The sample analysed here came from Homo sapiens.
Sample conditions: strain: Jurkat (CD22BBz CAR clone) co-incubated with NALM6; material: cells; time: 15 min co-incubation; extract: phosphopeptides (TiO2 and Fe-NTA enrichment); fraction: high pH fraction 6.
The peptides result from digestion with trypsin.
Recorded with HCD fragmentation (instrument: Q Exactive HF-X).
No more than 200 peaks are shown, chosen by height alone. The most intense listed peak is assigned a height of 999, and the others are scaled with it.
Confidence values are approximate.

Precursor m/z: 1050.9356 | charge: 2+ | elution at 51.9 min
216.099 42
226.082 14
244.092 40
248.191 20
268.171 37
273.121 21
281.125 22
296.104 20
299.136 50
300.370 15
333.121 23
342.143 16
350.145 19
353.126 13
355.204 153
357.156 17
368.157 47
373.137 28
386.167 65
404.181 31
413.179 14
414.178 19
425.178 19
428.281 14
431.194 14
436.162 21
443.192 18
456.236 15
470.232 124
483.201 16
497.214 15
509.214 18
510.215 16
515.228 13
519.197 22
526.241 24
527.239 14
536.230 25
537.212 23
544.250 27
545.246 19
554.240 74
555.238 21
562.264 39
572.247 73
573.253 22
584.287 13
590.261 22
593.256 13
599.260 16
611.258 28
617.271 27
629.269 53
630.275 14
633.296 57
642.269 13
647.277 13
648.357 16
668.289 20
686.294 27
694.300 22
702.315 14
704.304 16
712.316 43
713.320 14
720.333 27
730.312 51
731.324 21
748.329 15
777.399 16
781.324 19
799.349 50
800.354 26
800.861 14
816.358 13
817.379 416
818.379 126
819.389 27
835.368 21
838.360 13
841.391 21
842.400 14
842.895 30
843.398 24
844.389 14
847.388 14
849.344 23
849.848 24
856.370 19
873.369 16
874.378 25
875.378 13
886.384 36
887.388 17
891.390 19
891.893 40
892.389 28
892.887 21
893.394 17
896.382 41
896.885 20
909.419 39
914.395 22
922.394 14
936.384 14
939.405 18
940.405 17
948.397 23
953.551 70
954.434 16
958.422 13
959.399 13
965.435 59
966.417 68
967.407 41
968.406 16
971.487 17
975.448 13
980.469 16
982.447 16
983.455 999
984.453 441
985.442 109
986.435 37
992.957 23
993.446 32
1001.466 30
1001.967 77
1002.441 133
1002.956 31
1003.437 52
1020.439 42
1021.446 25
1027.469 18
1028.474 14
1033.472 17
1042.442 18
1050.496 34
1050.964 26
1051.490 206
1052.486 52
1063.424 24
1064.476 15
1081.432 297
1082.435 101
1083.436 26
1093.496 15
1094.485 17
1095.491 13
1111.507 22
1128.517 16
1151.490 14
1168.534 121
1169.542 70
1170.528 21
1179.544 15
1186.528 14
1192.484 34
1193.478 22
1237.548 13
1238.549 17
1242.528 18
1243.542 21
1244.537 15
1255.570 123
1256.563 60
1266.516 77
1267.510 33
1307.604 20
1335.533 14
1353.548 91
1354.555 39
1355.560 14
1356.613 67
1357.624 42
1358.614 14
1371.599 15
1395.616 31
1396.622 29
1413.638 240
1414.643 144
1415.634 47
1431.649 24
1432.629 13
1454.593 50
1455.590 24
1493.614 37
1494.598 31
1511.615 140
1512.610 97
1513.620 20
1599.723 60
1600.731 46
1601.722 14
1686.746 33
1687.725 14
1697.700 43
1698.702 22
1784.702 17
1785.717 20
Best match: GGTTSWGTSGQPS[+79.9663]PSYDSSR[+6.0201]
Est. probability: 99%
PTMs: phosphorylation on S13 and a heavy SILAC label on R20; Molecular formula: C77[13C]6H124N25O37P; Calculated monoisotopic mass: 2099.8529 Da; Share of listed intensity explained: 63%; Cleavages seen: 13 of 19; Protein: Transcription factor 12 (TCF12, Q99081)
Assigned peaks:
  268.171 y(2)
  355.204 y(3)
  470.232 y(4)
  633.296 y(5)
  720.333 y(6)
  817.379 y(7)
  1081.432 y(9)
  1266.516 y(11)
  1353.548 y(12)
  1454.593 y(13)
  1511.615 y(14)
  1697.700 y(15)
  849.344 y(15)²⁺
  216.099 b(3)
  404.181 b(5)
  590.261 b(6)
  647.277 b(7)
  748.329 b(8)
  835.368 b(9)
  1020.439 b(11)
  702.315 y(6)-H2O
  983.455 y(9)-H3PO4
  1063.424 y(9)-H2O
  1111.507 y(10)-H3PO4
  1168.534 y(11)-H3PO4
  1255.570 y(12)-H3PO4
  1335.533 y(12)-H2O
  1356.613 y(13)-H3PO4
  1413.638 y(14)-H3PO4
  1493.614 y(14)-H2O
  1494.598 y(14)-NH3
  1599.723 y(15)-H3PO4
  1686.746 y(16)-H3PO4
  299.136 b(4)-H2O
  386.167 b(5)-H2O
  572.247 b(6)-H2O
  629.269 b(7)-H2O
  730.312 b(8)-H2O
  874.378 b(10)-H2O
  1002.441 b(11)-H2O
  1186.528 b(13)-H3PO4
  562.264 a(6)
  273.121 internal SGQ
  573.253 b(6)-H2O isotope
  630.275 b(7)-H2O isotope
  818.379 y(7) isotope
  819.389 y(7) 2nd isotope
  849.848 y(15)²⁺ isotope
  875.378 b(10)-H2O isotope
  984.453 y(9)-H3PO4 isotope
  1003.437 b(11)-H2O isotope
  1021.446 b(11) isotope
  1082.435 y(9) isotope
  1083.436 y(9) 2nd isotope
  1169.542 y(11)-H3PO4 isotope
  1256.563 y(12)-H3PO4 isotope
  1267.510 y(11) isotope
  1354.555 y(12) isotope
  1355.560 y(12) 2nd isotope
  1357.624 y(13)-H3PO4 isotope
  1414.643 y(14)-H3PO4 isotope
  1415.634 y(14)-H3PO4 2nd isotope
  1455.590 y(13) isotope
  1512.610 y(14) isotope
  1513.620 y(14) 2nd isotope
  1600.731 y(15)-H3PO4 isotope
  1601.722 y(15)-H3PO4 2nd isotope
  1698.702 y(15) isotope